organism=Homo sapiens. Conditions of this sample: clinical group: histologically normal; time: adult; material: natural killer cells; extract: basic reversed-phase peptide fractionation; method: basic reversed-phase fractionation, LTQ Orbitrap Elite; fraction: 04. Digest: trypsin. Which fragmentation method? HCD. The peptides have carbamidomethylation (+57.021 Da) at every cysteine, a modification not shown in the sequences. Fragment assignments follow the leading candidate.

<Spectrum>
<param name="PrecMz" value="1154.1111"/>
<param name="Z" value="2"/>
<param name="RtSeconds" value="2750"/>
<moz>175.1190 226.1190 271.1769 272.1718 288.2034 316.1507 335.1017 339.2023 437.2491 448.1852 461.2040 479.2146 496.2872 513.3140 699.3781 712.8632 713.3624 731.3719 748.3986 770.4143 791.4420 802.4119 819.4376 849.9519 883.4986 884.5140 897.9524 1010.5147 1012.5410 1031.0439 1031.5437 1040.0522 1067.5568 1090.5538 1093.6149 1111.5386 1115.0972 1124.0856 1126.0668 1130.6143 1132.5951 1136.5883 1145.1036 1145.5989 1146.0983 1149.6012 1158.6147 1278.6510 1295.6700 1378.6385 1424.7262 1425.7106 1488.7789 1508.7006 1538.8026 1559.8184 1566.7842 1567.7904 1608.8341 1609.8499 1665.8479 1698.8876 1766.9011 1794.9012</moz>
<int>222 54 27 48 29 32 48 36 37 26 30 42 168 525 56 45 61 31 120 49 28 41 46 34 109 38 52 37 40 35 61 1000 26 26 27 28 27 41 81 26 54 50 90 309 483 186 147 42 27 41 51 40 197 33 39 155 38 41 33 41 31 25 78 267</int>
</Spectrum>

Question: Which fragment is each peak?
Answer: 175.1190: y1 | 288.2034: y2 | 513.3140: y4 | 699.3781: y6 | 770.4143: y7 | 883.4986: y8 | 1012.5410: y9 | 1149.6012: y10 | 1278.6510: y11 | 1488.7789: y13 | 1559.8184: y14 | 1040.0522: y18++ | 316.1507: b3 | 479.2146: b4 | 748.3986: b6 | 819.4376: b7 | 1158.6147: b10 | 1295.6700: b11 | 1424.7262: b12 | 712.8632: b12++ | 1608.8341: b14 | 1665.8479: b15 | 1794.9012: b16 | 897.9524: b16++ | 1010.5147: b18++ | 271.1769: y2-NH3 | 496.2872: y4-NH3 | 1698.8876: y15-NH3 | 849.9519: y15-NH3++ | 1031.0439: y18-H2O++ | 1031.5437: y18-NH3++ | 461.2040: b4-H2O | 731.3719: b6-NH3 | 802.4119: b7-NH3 | 791.4420: a7 | 1130.6143: a10 | 1766.9011: a16 | 1145.1036: parent-H2O++ | 1145.5989: parent-NH3++ | 226.1190: int. PQ | 339.2023: int. PQL | 713.3624: b12++ isotope | 1146.0983: parent-NH3++ isotope | 1609.8499: b14 isotope

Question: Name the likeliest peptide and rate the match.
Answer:
#1 LDSYLRAPLEHELAGEPQLR, 99%

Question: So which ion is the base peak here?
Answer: The ion observed at m/z 1040.0522 is y18++. It represents the last 18 residues (SYLRAPLEHELAGEPQLR), charge 2+.

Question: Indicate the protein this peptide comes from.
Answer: Chloride intracellular channel protein 3 (CLIC3, O95833), residues 138 to 157.